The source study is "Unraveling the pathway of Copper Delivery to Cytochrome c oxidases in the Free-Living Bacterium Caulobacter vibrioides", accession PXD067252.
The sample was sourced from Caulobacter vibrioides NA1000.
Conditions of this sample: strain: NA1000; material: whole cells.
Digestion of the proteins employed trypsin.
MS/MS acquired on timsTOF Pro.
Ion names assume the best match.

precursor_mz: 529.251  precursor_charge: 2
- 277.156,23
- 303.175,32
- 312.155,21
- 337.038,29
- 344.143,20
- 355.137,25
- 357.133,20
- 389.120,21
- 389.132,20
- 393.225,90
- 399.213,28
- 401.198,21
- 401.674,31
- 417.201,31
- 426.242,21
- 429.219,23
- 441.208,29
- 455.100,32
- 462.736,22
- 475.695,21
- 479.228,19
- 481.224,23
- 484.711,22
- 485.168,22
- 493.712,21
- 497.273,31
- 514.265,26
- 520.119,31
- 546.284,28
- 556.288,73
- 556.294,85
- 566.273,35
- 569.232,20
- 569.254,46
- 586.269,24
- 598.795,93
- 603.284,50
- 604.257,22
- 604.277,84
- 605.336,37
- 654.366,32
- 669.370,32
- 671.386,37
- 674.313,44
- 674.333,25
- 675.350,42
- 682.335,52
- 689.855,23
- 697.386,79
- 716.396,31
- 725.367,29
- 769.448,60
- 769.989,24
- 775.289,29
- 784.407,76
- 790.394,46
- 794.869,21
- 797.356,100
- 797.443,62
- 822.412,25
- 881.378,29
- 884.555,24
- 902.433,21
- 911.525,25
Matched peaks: 393.225 -> y3+ +FAR, 556.288 -> y4+ +Y, 669.370 -> y5+ +I, 784.407 -> y6+ +D, 389.132 -> b4+, 462.736 -> y8-H2O++
Top candidate: DGTDIYFAR
Posterior probability: 0.90
Chemical formula: C47H68N12O16; Calculated mass: 1056.4876 Da; Bond coverage: 4 of 8; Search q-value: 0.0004; Organism: Caulobacter vibrioides; Order taken from the database: D1-T3, F7-R9